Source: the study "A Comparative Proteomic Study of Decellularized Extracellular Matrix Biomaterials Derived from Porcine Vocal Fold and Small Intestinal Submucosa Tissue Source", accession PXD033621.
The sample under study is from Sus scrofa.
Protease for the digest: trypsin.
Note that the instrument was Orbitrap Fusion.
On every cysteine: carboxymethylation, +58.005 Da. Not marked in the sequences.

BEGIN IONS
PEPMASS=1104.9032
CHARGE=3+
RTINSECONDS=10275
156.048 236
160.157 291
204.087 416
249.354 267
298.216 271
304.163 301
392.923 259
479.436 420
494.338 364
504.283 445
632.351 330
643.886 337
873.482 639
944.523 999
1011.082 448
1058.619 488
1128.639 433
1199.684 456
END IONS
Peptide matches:
1) ALLPVPDQEGPEEFYVLSEAALAQLQSLER (confidence 0.90)
Modifications: none | Formula: C149H234N36O49 | Error: -1.4 ppm | Bonds covered: 9 of 29 | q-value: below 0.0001 | Residues whose order the peaks leave open: A1-L3, P4-V5, P6-E19, A21-L22, Q24-L25, S27-L28, E29-R30
Peak assignments: b3 (298.216), y2 (304.163), b5 (494.338), y4 (504.283), y5 (632.351), y7 (873.482), y8 (944.523), y10 (1128.639), y11 (1199.684)